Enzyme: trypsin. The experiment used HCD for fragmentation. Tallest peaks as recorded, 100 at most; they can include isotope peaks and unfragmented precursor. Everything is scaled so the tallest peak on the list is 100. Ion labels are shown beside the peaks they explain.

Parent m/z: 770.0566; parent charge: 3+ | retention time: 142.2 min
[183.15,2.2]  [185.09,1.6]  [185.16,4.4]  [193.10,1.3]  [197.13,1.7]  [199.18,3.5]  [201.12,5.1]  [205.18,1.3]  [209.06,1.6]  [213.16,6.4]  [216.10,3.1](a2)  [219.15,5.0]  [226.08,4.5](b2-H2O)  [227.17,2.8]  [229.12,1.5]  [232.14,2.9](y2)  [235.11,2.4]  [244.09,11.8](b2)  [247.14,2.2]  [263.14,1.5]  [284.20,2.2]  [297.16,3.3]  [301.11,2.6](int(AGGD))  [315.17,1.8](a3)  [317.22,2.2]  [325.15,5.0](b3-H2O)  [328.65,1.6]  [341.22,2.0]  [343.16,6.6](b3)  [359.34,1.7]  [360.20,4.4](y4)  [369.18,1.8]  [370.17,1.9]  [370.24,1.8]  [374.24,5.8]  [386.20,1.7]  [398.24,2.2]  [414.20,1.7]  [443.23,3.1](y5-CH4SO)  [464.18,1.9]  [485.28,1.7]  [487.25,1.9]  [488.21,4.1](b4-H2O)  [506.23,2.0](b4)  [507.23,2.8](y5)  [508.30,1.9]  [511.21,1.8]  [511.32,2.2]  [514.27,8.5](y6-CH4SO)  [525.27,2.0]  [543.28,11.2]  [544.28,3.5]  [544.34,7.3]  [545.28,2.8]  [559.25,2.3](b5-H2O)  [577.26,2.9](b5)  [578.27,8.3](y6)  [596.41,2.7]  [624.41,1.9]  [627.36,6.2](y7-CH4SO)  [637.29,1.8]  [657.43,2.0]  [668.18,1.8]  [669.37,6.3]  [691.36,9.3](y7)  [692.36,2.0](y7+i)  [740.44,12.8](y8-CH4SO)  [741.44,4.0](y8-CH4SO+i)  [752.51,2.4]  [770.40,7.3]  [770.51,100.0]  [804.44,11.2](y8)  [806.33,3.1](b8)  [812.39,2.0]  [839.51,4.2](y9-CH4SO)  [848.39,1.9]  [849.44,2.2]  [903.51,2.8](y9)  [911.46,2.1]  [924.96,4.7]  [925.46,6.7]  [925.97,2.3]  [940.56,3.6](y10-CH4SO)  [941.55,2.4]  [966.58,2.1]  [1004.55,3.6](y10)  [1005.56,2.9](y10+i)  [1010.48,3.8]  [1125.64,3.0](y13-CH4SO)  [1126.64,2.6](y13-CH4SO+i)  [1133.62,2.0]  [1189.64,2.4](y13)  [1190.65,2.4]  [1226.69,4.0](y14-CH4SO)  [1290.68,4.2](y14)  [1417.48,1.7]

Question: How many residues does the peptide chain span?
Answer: 24 residues.

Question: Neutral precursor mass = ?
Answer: The m/z less the proton mass (1.00728), all multiplied by 3, is 2307.148 Da.

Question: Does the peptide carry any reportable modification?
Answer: Yes, it carries oxidation on M20.

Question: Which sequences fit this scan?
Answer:
- ENVYAGGDIVTGGATVILAM(ox)GAGR, 99%

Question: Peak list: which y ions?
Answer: y2, y4, y5, y6, y7, y8, y9, y10, y13 and y14.

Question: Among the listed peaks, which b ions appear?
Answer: b2, b3, b4, b5 and b8.

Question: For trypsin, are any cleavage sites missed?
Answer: There are none.